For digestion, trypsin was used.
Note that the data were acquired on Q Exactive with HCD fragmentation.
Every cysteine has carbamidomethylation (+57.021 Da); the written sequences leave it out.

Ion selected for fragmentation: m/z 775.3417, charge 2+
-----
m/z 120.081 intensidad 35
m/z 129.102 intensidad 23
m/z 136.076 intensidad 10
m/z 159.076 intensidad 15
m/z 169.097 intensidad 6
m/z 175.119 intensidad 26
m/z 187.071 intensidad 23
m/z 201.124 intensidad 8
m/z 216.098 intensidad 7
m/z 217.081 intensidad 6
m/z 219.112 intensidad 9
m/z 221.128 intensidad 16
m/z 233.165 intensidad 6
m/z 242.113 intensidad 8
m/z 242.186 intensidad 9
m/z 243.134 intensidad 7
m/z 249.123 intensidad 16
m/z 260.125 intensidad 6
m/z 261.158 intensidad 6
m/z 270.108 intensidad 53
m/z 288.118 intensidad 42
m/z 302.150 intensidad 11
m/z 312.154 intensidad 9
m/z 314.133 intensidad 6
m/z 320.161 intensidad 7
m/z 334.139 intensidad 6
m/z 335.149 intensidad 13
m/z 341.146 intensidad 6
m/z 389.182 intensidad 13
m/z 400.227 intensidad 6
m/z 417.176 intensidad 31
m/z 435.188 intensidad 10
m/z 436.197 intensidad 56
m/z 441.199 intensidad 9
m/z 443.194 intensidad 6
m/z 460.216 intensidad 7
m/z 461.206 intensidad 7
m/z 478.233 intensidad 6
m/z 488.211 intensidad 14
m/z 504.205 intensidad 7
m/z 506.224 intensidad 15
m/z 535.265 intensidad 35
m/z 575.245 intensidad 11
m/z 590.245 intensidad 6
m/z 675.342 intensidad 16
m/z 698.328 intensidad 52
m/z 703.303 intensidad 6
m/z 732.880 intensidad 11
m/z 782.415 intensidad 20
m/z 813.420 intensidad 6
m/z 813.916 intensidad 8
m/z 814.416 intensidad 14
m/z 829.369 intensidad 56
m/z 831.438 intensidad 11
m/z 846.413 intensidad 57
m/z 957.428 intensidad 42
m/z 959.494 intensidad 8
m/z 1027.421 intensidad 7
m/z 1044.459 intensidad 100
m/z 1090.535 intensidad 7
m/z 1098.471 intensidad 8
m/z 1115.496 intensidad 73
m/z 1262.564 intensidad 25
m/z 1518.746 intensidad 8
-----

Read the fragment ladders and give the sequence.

With a charge of 2+, the precursor at m/z 775.3417 amounts to 1548.669 Da as a neutral molecule.

y ladder as read from the C-terminus, with water plus a proton (19.018) as the base:
y1 175.119: +156.101 = R
y2 335.149: +160.030 = C(+57.02)
y3 436.197: +101.048 = T
y4 535.265: +99.068 = V
y5 698.328: +163.063 = Y
y6 829.369: +131.041 = M
y7 957.428: +128.059 = Q
y8 1044.459: +87.031 = S
y9 1115.496: +71.037 = A
y10 1262.564: +147.068 = F
Subtract the last y ion from the whole peptide (MH+): 287.11 = a gap, perhaps T + W

b ions read from the N-terminal end; the starting point is a proton (1.007):
b ion 187.071: +186.064 = a gap, perhaps W, or A + D, or E + G
b ion 288.118: +101.047 = T
b ion 435.188: +147.070 = F
b ion 506.224: +71.036 = A

Partial sequence: [gap 186.064]TFASQMYVTCR.

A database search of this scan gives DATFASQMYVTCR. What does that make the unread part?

DA weighs 186.064, for the gap of 186.064.
Whole peptide: calculated 1548.670 Da, measured 1548.669.

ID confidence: 0.99
Matched peaks:
120.081: Imm-F
136.076: Imm-Y
159.076: a(2)
175.119: y(1)
187.071: b(2)
201.124: int VT
216.098: int SQ
219.112: int FA
221.128: int TF-CO
249.123: int TF
260.125: a(3)
270.108: b(3)-H2O
288.118: b(3)
302.150: int ATF-H2O
320.161: int ATF
335.149: y(2)
417.176: b(4)-H2O
435.188: b(4)
436.197: y(3)
478.233: a(5)
488.211: b(5)-H2O
506.224: b(5)
535.265: y(4)
575.245: b(6)-H2O
698.328: y(5)
703.303: b(7)-H2O
829.369: y(6)
957.428: y(7)
1044.459: y(8)
1098.471: y(9)-NH3
1115.496: y(9)
1262.564: y(10)